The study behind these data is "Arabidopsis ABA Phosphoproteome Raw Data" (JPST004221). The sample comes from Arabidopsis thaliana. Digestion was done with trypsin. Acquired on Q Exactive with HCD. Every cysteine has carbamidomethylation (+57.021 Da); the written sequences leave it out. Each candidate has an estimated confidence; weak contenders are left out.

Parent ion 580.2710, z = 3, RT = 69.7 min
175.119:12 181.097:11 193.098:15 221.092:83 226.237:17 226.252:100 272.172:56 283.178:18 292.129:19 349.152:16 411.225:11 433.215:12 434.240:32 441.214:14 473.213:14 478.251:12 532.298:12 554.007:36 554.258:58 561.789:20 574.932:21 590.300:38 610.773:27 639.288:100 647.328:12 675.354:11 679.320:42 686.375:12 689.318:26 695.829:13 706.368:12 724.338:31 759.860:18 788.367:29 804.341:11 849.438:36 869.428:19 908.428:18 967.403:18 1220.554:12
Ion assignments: 175.119 [y1 +R] | 272.172 [y2 +P] | 689.318 [y5 +IHS(+79.97)] | 804.341 [y6 +D] | 967.403 [y7 +Y] | 1220.554 [y10 +PGV] | 610.773 [y10++] | 639.288 [y11++ +G] | 695.829 [y12++ +I] | 724.338 [y13++ +G] | 759.860 [y14++ +A] | 788.367 [y15++ +G] | 221.092 [b2 +YG] | 292.129 [b3 +A] | 349.152 [b4 +G] | 478.251 [y4-H3PO4] | 706.368 [y6-H3PO4] | 869.428 [y7-H3PO4] | 561.789 [y10-H3PO4++] | 590.300 [y11-H3PO4++] | 675.354 [y13-H3PO4++] | 193.098 [a2]
Proposed peptides: {"YGAGIGPGVYDIHS(+79.97)PR": "99%"}
Mods: phosphorylation on S14 | Molecular formula: C75H112N21O25P | Calculated monoisotopic mass: 1737.7876 Da | Cleavages seen: 11 of 15 | Neutral mass: 1737.791 Da | Order taken from the database: P7-V9, I12-S14